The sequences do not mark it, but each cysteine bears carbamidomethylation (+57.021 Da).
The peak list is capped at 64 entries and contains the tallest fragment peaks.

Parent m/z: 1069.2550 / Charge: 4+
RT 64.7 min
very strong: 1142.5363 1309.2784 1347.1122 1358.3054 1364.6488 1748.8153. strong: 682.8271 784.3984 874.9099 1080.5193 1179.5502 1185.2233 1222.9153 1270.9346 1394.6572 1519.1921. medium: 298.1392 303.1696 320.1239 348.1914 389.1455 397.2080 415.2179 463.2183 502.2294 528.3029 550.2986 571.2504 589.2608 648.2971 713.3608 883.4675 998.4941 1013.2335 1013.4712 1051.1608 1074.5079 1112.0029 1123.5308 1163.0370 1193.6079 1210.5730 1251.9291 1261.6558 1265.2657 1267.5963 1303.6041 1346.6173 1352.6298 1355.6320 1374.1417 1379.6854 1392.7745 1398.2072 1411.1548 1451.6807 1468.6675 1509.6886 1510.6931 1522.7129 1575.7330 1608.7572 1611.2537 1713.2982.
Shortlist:
1. SLFDGSLQGFALTDKPAFCFQGHPEASPGPN(deam)DVAYLFDR as its M+1 isotope: high
Modified residues: deamidation on N31
Molecular formula: C194H278N48O60S
Monoisotopic mass: 4271.9899 Da
Protein match: Carbamoyl phosphate synthase small chain (carA, Q0K8X8)
Protein positions: 330-368
Neutral mass: 4272.991 Da (M+1 peak)
Assigned peaks: 1347.11 y24^2 | 1309.28 y36^3 | 1748.82 y16 | 1358.31 y37^3 | 1364.65 y12 | 1142.54 y31^3 | 1270.93 y35^3 | 1185.22 y32^3 | 784.40 y6 | 874.91 y16^2 | 1222.92 y33^3 | 682.83 y12^2 | 1519.19 y27^2 | 1411.15 y25^2 | 883.47 y7 | 998.49 y8 | 713.36 y5 | 1611.25 y29^2 | 348.19 b3 | 1451.68 y13 | 1522.71 y14 | 1074.51 y29^3 | 1251.93 y34^3 | 550.30 y4 | 1575.73 y28^2 | 502.23 b5-18 | 463.22 b4 | 1713.30 y31^2 | 1468.67 y26^2 | 1267.60 y11 | 1210.57 y10 | 648.30 y18^3 | 320.12 internal FDG | 589.26 b6-18 | 298.14 internal PEA

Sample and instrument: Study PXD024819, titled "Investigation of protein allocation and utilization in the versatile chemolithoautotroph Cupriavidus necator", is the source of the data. The specimen is from Cupriavidus necator H16. The sample: strain: H16 (DSM 428); genome: GCA_000009285.2; material: whole cells; setting: chemostat steady state; medium: minimal medium, ammonium limitation (fructose carbon source); dilution rate: 0.20 per hour. Protease for the digest: trypsin. Precursors were fragmented using HCD; instrument: Q Exactive HF.